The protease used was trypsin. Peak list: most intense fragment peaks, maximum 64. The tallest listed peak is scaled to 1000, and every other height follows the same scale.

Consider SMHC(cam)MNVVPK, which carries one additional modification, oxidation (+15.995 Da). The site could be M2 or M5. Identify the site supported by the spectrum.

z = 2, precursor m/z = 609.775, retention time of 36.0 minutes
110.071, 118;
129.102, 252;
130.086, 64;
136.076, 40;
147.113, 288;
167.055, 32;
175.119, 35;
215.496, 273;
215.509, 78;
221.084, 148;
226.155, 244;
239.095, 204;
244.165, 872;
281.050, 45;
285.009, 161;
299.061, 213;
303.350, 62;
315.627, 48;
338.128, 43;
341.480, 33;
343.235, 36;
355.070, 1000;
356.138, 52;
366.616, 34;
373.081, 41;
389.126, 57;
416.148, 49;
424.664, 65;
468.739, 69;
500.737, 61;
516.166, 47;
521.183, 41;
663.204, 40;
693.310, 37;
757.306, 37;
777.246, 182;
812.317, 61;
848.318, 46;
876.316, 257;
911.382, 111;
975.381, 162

Modified at M5: SMHC(cam)M(ox)NVVPK. b3 at 356.138, y8(2+) at 500.737 and b4 at 516.166 will fit M5 but will not fit M2.

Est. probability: 0.99
Annotation: 244.165 [y2]; 147.113 [y1]; 876.316 [b7]; 129.102 [y1-18]; 226.155 [y2-18]; 777.246 [b6]; 975.381 [b8]; 110.071 [H immonium]; 911.382 [b8-64]; 468.739 [y8-64(2+)]; 130.086 [y1-17]; 500.737 [y8(2+)]; 812.317 [b7-64]; 389.126 [b6(2+)]; 356.138 [b3]; 516.166 [b4]; 848.318 [a7]; 338.128 [b3-18]; 521.183 [C(cam)M(ox)NV internal]; 663.204 [b5]; 343.235 [y3]